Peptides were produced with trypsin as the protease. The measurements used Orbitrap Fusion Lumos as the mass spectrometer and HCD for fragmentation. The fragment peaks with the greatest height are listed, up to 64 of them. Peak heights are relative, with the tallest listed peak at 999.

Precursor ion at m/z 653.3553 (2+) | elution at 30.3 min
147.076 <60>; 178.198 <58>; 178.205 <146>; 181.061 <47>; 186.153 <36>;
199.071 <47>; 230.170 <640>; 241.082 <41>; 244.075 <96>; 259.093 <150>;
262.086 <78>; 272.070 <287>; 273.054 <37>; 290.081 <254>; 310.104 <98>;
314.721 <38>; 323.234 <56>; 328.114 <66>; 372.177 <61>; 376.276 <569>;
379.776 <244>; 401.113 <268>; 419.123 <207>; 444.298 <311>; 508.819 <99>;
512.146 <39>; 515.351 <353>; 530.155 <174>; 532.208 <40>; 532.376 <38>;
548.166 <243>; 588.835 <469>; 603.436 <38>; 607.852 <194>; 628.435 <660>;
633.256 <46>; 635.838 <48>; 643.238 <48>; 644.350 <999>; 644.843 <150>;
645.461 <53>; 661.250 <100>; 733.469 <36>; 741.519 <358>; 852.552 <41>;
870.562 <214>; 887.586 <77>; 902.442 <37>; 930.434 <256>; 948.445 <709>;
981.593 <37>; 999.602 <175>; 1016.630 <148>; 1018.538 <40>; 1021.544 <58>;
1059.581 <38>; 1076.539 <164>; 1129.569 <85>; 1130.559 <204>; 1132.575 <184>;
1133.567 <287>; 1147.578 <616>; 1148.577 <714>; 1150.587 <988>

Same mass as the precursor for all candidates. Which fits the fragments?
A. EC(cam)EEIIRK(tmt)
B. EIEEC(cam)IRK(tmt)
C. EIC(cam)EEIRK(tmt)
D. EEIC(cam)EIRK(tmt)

EC(cam)EEIIRK(tmt), labeled A. b and y ions that find a matching peak: 14 for A, 7 for B, 7 for C and 9 for D.

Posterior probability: 99%
Assignments: 230.170: whole tag, 241.082: int. EE-H2O, 259.093: int. EE, 262.086: a2, 272.070: b2-H2O, 290.081: b2, 372.177: int. EEI, 376.276: y1, 379.776: y4^2, 401.113: b3-H2O, 419.123: b3, 444.298: y5^2, 508.819: y6^2, 515.351: y2-NH3, 530.155: b4-H2O, 532.208: int. C(cam)EEI, 532.376: y2, 548.166: b4, 588.835: y7^2, 628.435: y3-NH3, 633.256: a5, 643.238: b5-H2O, 644.350: p-H2O^2, 644.843: p-NH3^2, 645.461: y3, 661.250: b5, 741.519: y4-NH3, 870.562: y5-NH3, 887.586: y5, 902.442: a7, 930.434: b7, 999.602: y6-NH3, 1016.630: y6